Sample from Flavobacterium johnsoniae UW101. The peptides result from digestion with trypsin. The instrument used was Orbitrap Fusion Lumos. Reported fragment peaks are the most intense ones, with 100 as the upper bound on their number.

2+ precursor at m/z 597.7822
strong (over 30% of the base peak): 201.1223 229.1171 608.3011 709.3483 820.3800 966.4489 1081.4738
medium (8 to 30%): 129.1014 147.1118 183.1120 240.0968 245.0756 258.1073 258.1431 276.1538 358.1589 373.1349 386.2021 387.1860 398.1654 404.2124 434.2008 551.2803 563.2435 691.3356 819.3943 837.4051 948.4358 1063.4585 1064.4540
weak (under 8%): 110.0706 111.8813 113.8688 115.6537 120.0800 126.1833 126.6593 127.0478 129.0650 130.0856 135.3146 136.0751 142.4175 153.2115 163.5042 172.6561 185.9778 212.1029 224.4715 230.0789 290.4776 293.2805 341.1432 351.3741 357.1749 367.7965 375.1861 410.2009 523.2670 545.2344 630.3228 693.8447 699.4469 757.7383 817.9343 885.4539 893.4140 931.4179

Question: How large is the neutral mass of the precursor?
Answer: 1193.550 Da. Working: subtract the proton mass 1.00728 from the m/z, then multiply by 2.

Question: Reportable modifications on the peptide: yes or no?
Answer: No, none.

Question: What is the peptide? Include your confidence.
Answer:
* IDEQTGFQEK (confident)

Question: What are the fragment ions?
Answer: 120.08 is immonium F, 129.10 is y1-H2O, 130.09 is y1-NH3, 147.11 is y1, 201.12 is a2, 229.12 is b2, 240.10 is int. EQ-H2O, 245.08 is int. DE, 258.11 is int. EQ, 258.14 is y2-H2O, 276.15 is y2, 358.16 is b3, 373.13 is int. DEQ, 386.20 is y3-H2O, 387.19 is y3-NH3, 404.21 is y3, 410.20 is y7-H2O^2, 434.20 is int. QTGF, 551.28 is y4, 608.30 is y5, 691.34 is y6-H2O, 709.35 is y6, 819.39 is y7-H2O, 820.38 is y7-NH3, 837.41 is y7, 948.44 is y8-H2O, 966.45 is y8, 1063.46 is y9-H2O, 1064.45 is y9-NH3, 1081.47 is y9

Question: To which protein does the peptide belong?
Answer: DNA-directed RNA polymerase subunit beta' (rpoC, A5FIJ4), residues 1070 to 1079.

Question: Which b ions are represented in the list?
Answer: b2 and b3.